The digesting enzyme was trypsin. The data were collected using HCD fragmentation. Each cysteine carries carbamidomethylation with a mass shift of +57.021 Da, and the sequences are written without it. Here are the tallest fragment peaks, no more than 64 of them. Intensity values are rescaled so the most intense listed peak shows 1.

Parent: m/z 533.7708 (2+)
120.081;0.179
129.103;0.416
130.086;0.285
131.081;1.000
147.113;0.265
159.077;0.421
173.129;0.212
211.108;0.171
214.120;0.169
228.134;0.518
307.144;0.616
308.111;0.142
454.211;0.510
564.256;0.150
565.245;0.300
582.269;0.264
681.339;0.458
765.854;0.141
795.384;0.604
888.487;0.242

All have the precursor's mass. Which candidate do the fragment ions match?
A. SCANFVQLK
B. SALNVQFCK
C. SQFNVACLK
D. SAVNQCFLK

SALNVQFCK, listed as B. The b and y ions that match come to 1 for A, 7 for B, 1 for C and 2 for D.

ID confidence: confident, 99%
Peaks accounted for:
- imm(F), 120.081
- y1-H2O, 129.103
- y1-NH3, 130.086
- a2, 131.081
- y1, 147.113
- b2, 159.077
- internal NV, 214.120
- internal LN, 228.134
- y2, 307.144
- y3, 454.211
- y4-NH3, 565.245
- y4, 582.269
- y5, 681.339
- y6, 795.384